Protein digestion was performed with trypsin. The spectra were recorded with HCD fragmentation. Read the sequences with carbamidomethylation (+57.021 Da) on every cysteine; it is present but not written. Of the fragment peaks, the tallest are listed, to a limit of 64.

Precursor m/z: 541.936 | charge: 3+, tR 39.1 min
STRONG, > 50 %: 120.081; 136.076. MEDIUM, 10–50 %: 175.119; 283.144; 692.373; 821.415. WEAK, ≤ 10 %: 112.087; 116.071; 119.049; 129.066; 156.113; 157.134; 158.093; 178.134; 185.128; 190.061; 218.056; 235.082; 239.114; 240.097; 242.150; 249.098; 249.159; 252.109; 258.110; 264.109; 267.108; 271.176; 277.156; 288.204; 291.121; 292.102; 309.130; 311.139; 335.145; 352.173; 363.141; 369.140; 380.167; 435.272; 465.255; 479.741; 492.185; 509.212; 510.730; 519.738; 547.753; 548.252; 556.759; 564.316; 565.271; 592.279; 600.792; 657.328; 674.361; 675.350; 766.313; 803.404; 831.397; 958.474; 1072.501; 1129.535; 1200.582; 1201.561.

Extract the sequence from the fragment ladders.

Neutral precursor mass: 1622.786 Da, from m/z 541.936 at charge 3+.

y ions, from the C-terminus, starting at water plus a proton (19.018):
y1 175.119: +156.101 = R
y2 288.204: +113.085 = L/I
y3 435.272: +147.068 = F
y4 564.316: +129.044 = E
y5 692.373: +128.057 = Q
y6 821.415: +129.042 = E
y7 958.474: +137.059 = H
y9 1129.535: +171.061 = a gap consistent with G + N
y10 1200.582: +71.047 = A
MH+ minus the last y ion: 423.21 = an unread stretch

What the steps support is [423.21]A[171.061]HEQEFLR; they leave the rest open. Read L as L or I.

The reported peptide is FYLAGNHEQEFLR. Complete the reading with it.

423.21: FYL, 423.216 by calculation
171.061: GN, 171.064 by calculation
Whole peptide: calculated 1622.784 Da, measured 1622.786.

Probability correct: 99%
Marked peaks:
* 120.081 = imm. F
* 136.076 = imm. Y
* 283.144 = a2+
* 175.119 = y1+
* 821.415 = y6+
* 692.373 = y5+
* 479.741 = y7++
* 435.272 = y3+
* 249.159 = YL-CO internal
* 311.139 = b2+
* 157.134 = LA-CO internal
* 958.474 = y7+
* 564.316 = y4+
* 185.128 = LA internal
* 1129.535 = y9+
* 600.792 = y10++
* 592.279 = y10-NH3++
* 803.404 = y6-H2O+
* 556.759 = y9-NH3++
* 267.108 = HE internal
* 158.093 = y1-NH3+
* 288.204 = y2+
* 271.176 = y2-NH3+
* 675.350 = y5-NH3+
* 309.130 = GNH internal
* 509.212 = NHEQ internal
* 240.097 = EQ-H2O internal
* 1200.582 = y10+
* 277.156 = YL internal
* 112.087 = imm. R-NH3
* 380.167 = AGNH internal
* 565.271 = y9++
* 657.328 = y11++
* 239.114 = HE-CO internal
* 252.109 = NH internal
* 674.361 = y5-H2O+
* 129.066 = AG internal
* 258.110 = EQ internal
* 249.098 = HE-H2O internal
* 242.150 = LAG internal